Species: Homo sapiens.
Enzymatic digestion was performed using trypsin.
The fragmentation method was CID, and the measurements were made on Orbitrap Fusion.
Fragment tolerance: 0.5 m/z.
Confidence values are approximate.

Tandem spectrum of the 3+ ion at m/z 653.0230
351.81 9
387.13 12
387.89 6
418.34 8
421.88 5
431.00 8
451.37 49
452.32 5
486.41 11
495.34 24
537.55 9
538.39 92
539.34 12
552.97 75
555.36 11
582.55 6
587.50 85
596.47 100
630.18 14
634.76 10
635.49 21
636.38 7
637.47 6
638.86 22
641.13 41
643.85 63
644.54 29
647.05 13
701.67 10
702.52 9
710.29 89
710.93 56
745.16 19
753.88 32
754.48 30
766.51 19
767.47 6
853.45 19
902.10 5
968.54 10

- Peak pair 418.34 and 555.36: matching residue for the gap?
  It works out to 137.02, which fits histidine (H) (residue mass 137.06).

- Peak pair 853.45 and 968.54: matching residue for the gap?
  Gap of 115.09 observed, consistent with residue mass 115.03 for aspartate (D).

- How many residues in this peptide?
  12 residues.

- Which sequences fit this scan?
  [TMTpro]-LHFASEDSLDSK[TMTpro] (prob. 0.99)

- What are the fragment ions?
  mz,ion
351.81,b3²⁺
418.34,b1
431.00,b5²⁺
451.37,y1
452.32,y1 iso1
486.41,b6-H2O²⁺
495.34,b6²⁺
538.39,y2
539.34,y2 iso1
552.97,b7²⁺
555.36,b2
587.50,b8-H2O²⁺
596.47,b8²⁺
635.49,y3-H2O
643.85,b9-H2O²⁺
647.05,precursor-H2O³⁺
701.67,b10-H2O²⁺ or y10²⁺
710.29,b10²⁺
745.16,b11-H2O²⁺
753.88,b11²⁺
766.51,y4
767.47,y4 iso1
853.45,y5
968.54,y6

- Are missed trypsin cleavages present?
  No missed sites.

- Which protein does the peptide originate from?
  Centrosomal protein of 72 kDa (CEP72, Q9P209), residues 149 to 160.

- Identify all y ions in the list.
  y1, y2, y4, y5 and y6.